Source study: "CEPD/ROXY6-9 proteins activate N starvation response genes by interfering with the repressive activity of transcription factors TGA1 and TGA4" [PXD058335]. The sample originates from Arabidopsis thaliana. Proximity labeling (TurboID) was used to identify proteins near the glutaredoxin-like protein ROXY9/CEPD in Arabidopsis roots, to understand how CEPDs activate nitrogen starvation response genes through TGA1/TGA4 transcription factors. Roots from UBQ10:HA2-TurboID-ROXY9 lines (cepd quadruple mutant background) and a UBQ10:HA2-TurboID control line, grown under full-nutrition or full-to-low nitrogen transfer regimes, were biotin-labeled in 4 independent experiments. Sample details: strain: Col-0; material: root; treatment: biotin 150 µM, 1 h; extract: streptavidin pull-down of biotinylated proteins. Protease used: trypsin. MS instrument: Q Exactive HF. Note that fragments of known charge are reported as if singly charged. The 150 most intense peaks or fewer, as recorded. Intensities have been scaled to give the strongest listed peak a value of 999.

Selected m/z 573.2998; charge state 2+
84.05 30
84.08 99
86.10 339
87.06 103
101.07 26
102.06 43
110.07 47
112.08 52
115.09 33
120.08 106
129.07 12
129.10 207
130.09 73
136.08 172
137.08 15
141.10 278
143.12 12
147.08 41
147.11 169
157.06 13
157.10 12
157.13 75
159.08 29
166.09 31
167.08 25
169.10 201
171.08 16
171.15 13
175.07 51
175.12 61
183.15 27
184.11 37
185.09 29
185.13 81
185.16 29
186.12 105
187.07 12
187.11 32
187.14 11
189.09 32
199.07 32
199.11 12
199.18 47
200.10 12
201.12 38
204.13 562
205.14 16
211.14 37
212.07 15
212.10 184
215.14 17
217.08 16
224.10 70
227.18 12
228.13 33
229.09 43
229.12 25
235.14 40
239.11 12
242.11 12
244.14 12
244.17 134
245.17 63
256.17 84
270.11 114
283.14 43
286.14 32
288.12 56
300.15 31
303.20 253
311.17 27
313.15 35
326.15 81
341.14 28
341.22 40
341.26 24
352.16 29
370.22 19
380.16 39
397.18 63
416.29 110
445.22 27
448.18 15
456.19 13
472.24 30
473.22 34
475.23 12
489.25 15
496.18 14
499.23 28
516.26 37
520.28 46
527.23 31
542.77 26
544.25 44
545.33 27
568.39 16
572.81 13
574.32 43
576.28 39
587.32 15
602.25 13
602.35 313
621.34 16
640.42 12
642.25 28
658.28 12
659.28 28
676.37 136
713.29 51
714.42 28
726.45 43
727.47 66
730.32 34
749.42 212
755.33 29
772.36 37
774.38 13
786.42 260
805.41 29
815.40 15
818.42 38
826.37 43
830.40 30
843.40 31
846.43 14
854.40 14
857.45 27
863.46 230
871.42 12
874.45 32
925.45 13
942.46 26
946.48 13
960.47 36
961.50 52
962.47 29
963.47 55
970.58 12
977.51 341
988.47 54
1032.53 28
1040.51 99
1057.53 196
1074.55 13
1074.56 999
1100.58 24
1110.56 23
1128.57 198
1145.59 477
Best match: APNNFGEIVGK - confident
PTMs: none
Chemical formula: C51H80N14O16
Precursor error: -2.3 ppm
Bond coverage: 10 of 10
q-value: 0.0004
Precursor neutral mass: 1144.585 Da
Fragment matches:
84.05,E-H2O immonium
84.08,K-NH3 immonium
86.10,L/I immonium
87.06,N immonium
102.06,E immonium
120.08,F immonium
129.10,y1-H2O
130.09,y1-NH3
141.10,a2
147.11,y1
157.10,int. VG
159.08,int. GE-CO
169.10,b2
184.11,int. PN-CO
186.12,y2-H2O
187.07,int. GE
187.11,y2-NH3
204.13,y2
205.14,y2 iso1
212.10,int. PN
229.09,int. NN
283.14,b3
300.15,int. GEI
303.20,y3
326.15,int. PNN
380.16,b4-NH3
397.18,b4
416.29,y4
448.18,int. NFGE
473.22,int. PNNF
489.25,y9^2+
516.26,a5
527.23,b5-NH3
544.25,b5
545.33,y5
602.35,y6
659.28,int. PNNFGE
713.29,b7-NH3
730.32,b7
749.42,y7
815.40,a8
826.37,b8-NH3
843.40,b8
846.43,y8-NH3
863.46,y8
925.45,b9-NH3
942.46,b9
960.47,y9-NH3
977.51,y9
1057.53,y10-NH3
1074.56,y10
1145.59,parent